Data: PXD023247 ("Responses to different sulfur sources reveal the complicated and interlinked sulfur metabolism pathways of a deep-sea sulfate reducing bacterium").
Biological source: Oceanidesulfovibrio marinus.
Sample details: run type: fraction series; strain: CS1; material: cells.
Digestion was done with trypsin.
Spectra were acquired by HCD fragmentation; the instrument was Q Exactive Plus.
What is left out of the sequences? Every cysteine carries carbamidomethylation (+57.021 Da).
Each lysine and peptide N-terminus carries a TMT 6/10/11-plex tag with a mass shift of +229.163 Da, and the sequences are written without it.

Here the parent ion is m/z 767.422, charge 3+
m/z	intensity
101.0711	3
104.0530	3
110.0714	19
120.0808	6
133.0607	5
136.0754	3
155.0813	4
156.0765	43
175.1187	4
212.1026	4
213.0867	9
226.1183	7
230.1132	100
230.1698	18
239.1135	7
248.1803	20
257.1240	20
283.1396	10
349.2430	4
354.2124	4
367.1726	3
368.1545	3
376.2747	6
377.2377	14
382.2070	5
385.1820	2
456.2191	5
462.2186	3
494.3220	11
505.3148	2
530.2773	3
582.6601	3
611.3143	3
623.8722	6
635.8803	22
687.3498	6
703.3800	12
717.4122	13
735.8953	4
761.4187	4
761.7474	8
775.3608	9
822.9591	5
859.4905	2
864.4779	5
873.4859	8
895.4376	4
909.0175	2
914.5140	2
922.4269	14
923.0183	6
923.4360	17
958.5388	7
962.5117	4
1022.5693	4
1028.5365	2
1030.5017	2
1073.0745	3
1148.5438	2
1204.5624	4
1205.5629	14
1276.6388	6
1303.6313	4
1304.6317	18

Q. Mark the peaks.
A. 156.0765 [y1 +H]; 257.1240 [y2 +T]; 385.1820 [y3 +Q]; 456.2191 [y4 +A]; 1030.5017 [y9]; 962.5117 [y16^2]; 377.2377 [b1 +F]; 494.3220 [b5^2]; 635.8803 [b8^2 +PAD]; 717.4122 [b9^2 +Y]; 822.9591 [b11^2 +PN]; 873.4859 [b12^2 +T]; 923.0183 [b13^2 +V]; 958.5388 [b14^2 +A]; 1022.5693 [b15^2 +Q]; 239.1135 [y2-H2O]; 367.1726 [y3-H2O]; 368.1545 [y3-NH3]; 864.4779 [b12-H2O^2]; 349.2430 [a1]; 761.4187 [parent-H2O^3]; 761.7474 [parent-NH3^3]; 155.0813 [PG internal]; 212.1026 [PN internal]; 230.1132 [QT internal]; 611.3143 [PNTVAQ internal]; 101.0711 [immonium Q]; 110.0714 [immonium H]; 120.0808 [immonium F]; 136.0754 [immonium Y]; 230.1698 [intact tag]

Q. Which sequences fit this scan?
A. FPGVKPADYPNTVAQTH, 99%

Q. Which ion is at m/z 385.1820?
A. m/z 385.1820 is y3: the last 3 residues (QTH), charge 1+.

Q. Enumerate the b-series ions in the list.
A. b1, b5, b8, b9, b11, b12, b13, b14 and b15.

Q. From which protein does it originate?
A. Linear amide C-N hydrolase (E8L03_12800, A0ABX6NGQ9), residues 129 to 145.

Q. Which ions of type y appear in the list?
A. y1, y2, y3, y4, y9 and y16.